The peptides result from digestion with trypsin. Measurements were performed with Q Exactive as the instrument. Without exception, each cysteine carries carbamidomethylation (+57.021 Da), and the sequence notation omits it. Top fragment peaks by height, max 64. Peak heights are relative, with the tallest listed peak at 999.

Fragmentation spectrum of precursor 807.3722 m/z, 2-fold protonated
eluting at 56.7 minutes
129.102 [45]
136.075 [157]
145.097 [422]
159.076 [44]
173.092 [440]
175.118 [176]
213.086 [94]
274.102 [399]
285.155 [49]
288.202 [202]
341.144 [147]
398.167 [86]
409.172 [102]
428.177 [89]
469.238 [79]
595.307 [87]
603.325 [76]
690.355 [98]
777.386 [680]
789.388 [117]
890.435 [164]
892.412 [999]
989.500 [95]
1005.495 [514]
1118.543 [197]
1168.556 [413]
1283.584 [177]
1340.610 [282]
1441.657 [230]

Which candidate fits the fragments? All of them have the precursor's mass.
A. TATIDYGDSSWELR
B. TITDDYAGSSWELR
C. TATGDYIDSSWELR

Option C. Matches (b and y ions) = 9 for A, 5 for B and 12 for C.

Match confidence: 0.99
Identified fragments:
136.075: immonium Y
145.097: a2
159.076: int TG
173.092: b2
175.118: y1
274.102: int TGD
288.202: y2
428.177: b5-H2O
603.325: y4
690.355: y5
777.386: y6
892.412: y7
1005.495: y8
1168.556: y9
1283.584: y10
1340.610: y11
1441.657: y12